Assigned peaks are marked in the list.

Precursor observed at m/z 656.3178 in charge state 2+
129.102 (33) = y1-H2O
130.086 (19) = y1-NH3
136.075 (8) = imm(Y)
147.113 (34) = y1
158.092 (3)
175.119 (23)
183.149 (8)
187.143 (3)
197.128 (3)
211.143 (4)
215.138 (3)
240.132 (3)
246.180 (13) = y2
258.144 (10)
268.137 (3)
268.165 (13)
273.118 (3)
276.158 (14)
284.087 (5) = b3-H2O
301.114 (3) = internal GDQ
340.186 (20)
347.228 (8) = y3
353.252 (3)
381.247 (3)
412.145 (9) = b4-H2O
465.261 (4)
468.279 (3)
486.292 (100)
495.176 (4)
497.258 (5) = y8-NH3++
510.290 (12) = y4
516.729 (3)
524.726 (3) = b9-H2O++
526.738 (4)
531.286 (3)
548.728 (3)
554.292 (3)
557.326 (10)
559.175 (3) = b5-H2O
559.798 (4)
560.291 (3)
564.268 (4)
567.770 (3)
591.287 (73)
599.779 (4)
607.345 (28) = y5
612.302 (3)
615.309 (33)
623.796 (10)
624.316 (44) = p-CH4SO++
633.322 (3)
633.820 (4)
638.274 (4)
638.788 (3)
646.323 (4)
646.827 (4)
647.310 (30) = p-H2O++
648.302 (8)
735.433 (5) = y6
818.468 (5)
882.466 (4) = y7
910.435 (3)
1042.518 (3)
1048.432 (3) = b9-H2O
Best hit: EGDQM[Oxidation]KPYTVK
Certainty: near certain
Formula: C56H90N14O20S | Monoisotopic mass: 1310.6177 Da | Error: +2.6 ppm | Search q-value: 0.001 | Observed mass: 1310.621 Da | Stretches of unproven order: E1-Q4

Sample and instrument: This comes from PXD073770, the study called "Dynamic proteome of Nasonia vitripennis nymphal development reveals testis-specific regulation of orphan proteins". In terms of species, the sample is from Nasonia vitripennis. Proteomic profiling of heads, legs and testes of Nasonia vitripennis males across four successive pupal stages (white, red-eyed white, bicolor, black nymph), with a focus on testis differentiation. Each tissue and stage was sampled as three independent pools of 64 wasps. Cleaved with trypsin. What were the spectra measured on? Q Exactive HF.